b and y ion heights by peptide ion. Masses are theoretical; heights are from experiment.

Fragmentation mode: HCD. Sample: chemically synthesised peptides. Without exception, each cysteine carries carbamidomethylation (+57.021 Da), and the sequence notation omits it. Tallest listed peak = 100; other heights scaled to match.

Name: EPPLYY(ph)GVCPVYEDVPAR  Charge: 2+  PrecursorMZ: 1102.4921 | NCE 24
175.119	6	y1
343.209	84	y3
437.239	3	b4
442.277	19	y4
557.304	13	y5
600.303	7	b5
686.347	22	y6
843.332	6	b6
849.410	38	y7
884.376	25	y14^2
989.444	53	y16^2
999.422	6	b8
1037.971	25	y17^2
1045.531	100	y9
1159.453	5	b9
1205.562	70	y10
1304.630	7	y11
1361.652	46	y12
1604.682	29	y13
1767.745	7	y14

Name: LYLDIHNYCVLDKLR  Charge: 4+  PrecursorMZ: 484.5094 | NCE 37
175.119	39	y1
208.653	4	y3^2
266.166	4	y4^2
277.155	27	b2
288.203	19	y2
322.708	10	y5^2
372.242	1	y6^2
416.298	96	y3
439.896	20	y10^3
477.591	6	y11^3
515.933	3	y12^3
531.325	100	y4
533.789	4	y8^2
553.628	4	y13^3
590.811	14	y9^2
644.409	96	y5
659.340	51	y10^2
715.882	9	y11^2
743.477	40	y6
773.396	19	y12^2
829.938	6	y13^2
903.508	36	y7
1066.571	34	y8
1180.614	47	y9
1317.673	3	y10

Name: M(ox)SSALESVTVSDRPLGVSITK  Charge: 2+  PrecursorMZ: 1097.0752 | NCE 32
147.113	16	y1
235.075	46	b2
248.160	45	y2
322.107	18	b3
361.245	13	y3
393.144	33	b4
448.277	40	y4
506.228	22	b5
547.345	7	y5
604.366	9	y6
635.271	19	b6
779.944	20	y15^2
814.503	14	y8
844.465	8	y16^2
901.007	10	y17^2
936.525	10	y18^2
970.604	47	y9
980.042	11	y19^2
1085.631	18	y10
1172.663	62	y11
1271.732	35	y12
1372.779	100	y13
1379.647	9	b13
1471.848	30	y14
1558.880	58	y15
1687.922	42	y16
1801.007	20	y17

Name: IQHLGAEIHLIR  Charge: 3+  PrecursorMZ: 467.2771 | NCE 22
242.150	22	b2
269.677	9	y4^2
326.219	13	y5^2
379.209	9	b3
401.287	9	y3
454.769	17	y8^2
500.272	4	b9^2
511.311	22	y9^2
538.346	9	y4
579.841	100	y10^2
749.394	9	b7
908.531	4	y8

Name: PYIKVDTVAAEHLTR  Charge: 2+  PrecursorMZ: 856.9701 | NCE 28
175.119	8	y1
261.123	100	b2
276.167	7	y2
374.207	48	b3
389.251	5	y3
502.302	26	b4
526.310	19	y4
601.371	34	b5
606.323	3	y11^2
655.352	8	y5
670.370	38	y12^2
716.398	16	b6
726.389	18	y6
726.912	32	y13^2
797.426	44	y7
808.444	10	y14^2
817.445	8	b7
896.495	20	y8
916.514	12	b8
987.551	6	b9
997.543	33	y9
1058.588	3	b10
1112.569	85	y10
1187.631	3	b11
1211.638	70	y11
1324.690	2	b12
1339.733	32	y12
1437.774	1	b13
1452.817	6	y13

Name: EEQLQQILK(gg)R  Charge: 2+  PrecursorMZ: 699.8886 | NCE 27
175.119	34	y1
259.092	9	b2
387.151	42	b3
417.257	40	y2
450.275	3	y6^2
500.235	16	b4
506.817	5	y7^2
530.341	66	y3
570.846	17	y8^2
628.294	10	b5
635.367	3	y9^2
643.425	47	y4
756.352	10	b6
771.484	93	y5
869.436	11	b7
899.542	100	y6
982.520	5	b8
1012.626	51	y7
1140.685	12	y8
1224.658	6	b9

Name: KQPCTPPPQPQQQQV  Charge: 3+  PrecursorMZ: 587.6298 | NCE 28
118.086	62	y1
246.145	62	y2
257.161	22	b2
308.150	6	b5^2
356.676	60	b6^2
405.202	52	b7^2
453.729	24	b8^2
502.262	12	y4
514.244	14	b4
517.758	38	b9^2
615.292	92	b5
630.321	14	y5
694.343	20	b12^2
712.345	20	b6
727.373	100	y6
758.372	32	b13^2
809.397	8	b7
822.402	88	b14^2
906.450	6	b8
952.485	16	y8
1034.509	34	b9
1049.537	10	y9

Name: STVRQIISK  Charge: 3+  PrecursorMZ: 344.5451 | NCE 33
147.113	62	y1
189.087	17	b2
234.145	100	y2
347.229	20	y3
372.740	6	y6^2
422.274	19	y7^2
444.257	21	b4
460.313	4	y4
472.798	6	y8^2
572.315	18	b5
588.372	2	y5
685.399	4	b6
744.473	2	y6
798.483	4	b7

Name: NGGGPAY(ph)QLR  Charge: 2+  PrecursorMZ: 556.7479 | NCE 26
172.072	22	b2
175.119	11	y1
229.093	14	b3
286.115	20	b4
288.203	7	y2
414.194	100	y6^2
416.262	15	y3
442.705	49	y7^2
454.204	1	b6
471.216	21	y8^2
499.726	27	y9^2
659.291	30	y4
730.328	13	y5
827.381	59	y6
884.403	30	y7
938.377	1	b9
941.424	21	y8
998.445	5	y9

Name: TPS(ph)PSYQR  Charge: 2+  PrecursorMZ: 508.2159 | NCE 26
175.119	6	y1
199.108	39	b2
303.178	5	y2
325.666	4	y5^2
366.106	12	b3
409.166	3	y6^2
457.692	100	y7^2
466.241	6	y3
553.273	4	y4
650.326	54	y5
817.324	14	y6
841.313	2	b7
914.377	2	y7

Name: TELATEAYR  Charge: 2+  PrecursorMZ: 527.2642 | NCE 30
175.119	3	y1
231.098	95	b2
344.182	24	b3
409.219	12	y3
538.262	14	y4
639.310	53	y5
710.347	76	y6
823.431	100	y7
952.473	4	y8